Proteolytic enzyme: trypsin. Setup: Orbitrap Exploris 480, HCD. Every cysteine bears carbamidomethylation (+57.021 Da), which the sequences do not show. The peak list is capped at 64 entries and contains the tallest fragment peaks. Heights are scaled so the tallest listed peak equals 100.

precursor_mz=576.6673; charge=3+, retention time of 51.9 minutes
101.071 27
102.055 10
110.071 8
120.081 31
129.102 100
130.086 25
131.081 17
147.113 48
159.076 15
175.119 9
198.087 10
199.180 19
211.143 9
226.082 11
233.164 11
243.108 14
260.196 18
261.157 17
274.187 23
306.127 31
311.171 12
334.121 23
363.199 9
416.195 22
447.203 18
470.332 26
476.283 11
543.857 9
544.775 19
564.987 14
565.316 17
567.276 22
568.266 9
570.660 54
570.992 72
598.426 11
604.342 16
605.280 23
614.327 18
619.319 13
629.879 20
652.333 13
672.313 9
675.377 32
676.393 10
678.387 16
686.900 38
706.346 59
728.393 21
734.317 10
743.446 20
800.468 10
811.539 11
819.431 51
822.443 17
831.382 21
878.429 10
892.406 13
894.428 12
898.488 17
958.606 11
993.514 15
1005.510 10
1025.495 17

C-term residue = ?
Residue: lysine (K).

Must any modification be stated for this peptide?
No modification to report.

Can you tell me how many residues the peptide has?
Number of residues: 15.

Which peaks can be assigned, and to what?
101.071 a1
120.081 imm. F
129.102 y1-H2O
130.086 y1-NH3
147.113 y1
226.082 b2-NH3
243.108 b2
260.196 y2
470.332 y4
543.857 y9++
570.660 parent-H2O+++
570.992 parent-NH3+++
598.426 y5
629.879 y11++
678.387 y12-NH3++
686.900 y12++
743.446 y13++
800.468 y14++
811.539 y7
958.606 y8

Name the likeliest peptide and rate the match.
QNINGDKFNVKPILK
Confidence: high, 99%
Probably mixed in: SAGNFAQLTSR (2+), giving b2 159.076, y1 175.119, y3 363.199, y4 476.283, y5 604.342, y6 675.377, y7 822.443, y9 993.514